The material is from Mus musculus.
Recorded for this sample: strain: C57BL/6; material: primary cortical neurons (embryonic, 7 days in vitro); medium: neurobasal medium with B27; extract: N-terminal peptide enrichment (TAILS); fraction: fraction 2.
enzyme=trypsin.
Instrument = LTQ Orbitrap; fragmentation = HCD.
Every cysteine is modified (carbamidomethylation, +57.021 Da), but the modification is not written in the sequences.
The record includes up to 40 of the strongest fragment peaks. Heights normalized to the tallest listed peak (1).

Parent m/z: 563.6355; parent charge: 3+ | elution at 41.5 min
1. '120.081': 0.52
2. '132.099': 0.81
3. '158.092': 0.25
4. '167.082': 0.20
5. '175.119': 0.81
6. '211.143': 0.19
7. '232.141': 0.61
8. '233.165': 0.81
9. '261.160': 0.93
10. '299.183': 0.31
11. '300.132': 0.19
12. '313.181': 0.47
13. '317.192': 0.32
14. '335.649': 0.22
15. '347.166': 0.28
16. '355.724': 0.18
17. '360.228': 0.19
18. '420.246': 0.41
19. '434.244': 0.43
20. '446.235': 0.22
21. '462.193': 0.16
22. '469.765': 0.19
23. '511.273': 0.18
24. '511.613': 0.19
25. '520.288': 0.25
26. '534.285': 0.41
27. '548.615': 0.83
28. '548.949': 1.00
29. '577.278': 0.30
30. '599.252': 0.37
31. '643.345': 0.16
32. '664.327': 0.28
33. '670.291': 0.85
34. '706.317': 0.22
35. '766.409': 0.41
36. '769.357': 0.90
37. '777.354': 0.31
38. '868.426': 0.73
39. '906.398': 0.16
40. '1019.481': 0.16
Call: [Dimethyl]-EAK[Dimethyl]EK[Dimethyl]LEAEMEAAR (0.90)
Modified residues: dimethylation on the N-terminus, dimethylation on K3 and dimethylation on K5
Formula: C72H125N19O25S
Calculated mass: 1687.8815 Da
Mass error: +1.9 ppm
Source protein: Paraspeckle component 1 (Pspc1, Q8R326)
Fragment annotation: 158.09 -> y1-NH3, 175.12 -> y1, 299.18 -> y3-H2O, 317.19 -> y3, 446.24 -> y4, 511.27 -> y13^3+, 577.28 -> y5, 706.32 -> y6, 766.41 -> y13^2+, 777.35 -> y7, 906.40 -> y8, 1019.48 -> y9